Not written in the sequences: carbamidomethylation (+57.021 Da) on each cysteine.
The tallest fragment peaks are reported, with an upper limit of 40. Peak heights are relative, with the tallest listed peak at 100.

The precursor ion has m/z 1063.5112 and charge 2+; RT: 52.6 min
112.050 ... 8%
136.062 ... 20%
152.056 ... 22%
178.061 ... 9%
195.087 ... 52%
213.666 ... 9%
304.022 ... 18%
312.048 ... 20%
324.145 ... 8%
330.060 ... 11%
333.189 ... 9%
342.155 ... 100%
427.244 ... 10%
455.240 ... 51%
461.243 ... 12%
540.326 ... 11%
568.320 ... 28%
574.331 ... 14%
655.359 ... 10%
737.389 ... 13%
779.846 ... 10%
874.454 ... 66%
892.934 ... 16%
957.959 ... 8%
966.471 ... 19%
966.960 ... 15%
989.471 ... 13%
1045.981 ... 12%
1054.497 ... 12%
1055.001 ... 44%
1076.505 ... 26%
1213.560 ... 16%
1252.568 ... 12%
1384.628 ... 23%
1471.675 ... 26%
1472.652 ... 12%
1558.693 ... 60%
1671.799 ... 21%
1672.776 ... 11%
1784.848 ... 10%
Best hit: GHFLLSSGNHSDHYLQSAR (99%)
Chemical formula: C92H136N30O29 | Theoretical neutral mass: 2125.0089 Da | Precursor mass error: -0.5 ppm | Matched intensity: 81% | Source protein: Orotate phosphoribosyltransferase (pyrE, A0AAI8MM08) | Organism: Helicobacter cinaedi | Precursor neutral mass: 2125.008 Da | Stretches of unproven order: G1-H2, G8-N9, S17-R19
Matched peaks:
| m/z | ion |
|---|---|
| 195.09 | b2 |
| 324.15 | b3-H2O |
| 333.19 | y3 |
| 342.16 | b3 |
| 427.24 | a4 |
| 455.24 | b4 |
| 461.24 | y4 |
| 540.33 | a5 |
| 568.32 | b5 |
| 574.33 | y5 |
| 655.36 | b6 |
| 737.39 | y6 |
| 779.85 | y14++ |
| 874.45 | y7 |
| 892.93 | y16++ |
| 957.96 | y17-NH3++ |
| 966.47 | y17++ |
| 989.47 | y8 |
| 1054.50 | precursor-H2O++ |
| 1055.00 | precursor-NH3++ |
| 1076.51 | y9 |
| 1213.56 | y10 |
| 1252.57 | b12 |
| 1384.63 | y12 |
| 1471.68 | y13 |
| 1558.69 | y14 |
| 1671.80 | y15 |
| 1784.85 | y16 |

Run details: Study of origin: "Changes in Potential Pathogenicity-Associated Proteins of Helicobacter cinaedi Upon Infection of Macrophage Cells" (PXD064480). Sample from Helicobacter cinaedi CCUG 18818 = ATCC BAA-847. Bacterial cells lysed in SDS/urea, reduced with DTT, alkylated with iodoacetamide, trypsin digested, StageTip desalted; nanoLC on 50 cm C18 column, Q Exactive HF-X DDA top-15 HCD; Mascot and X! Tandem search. For digestion, trypsin was used.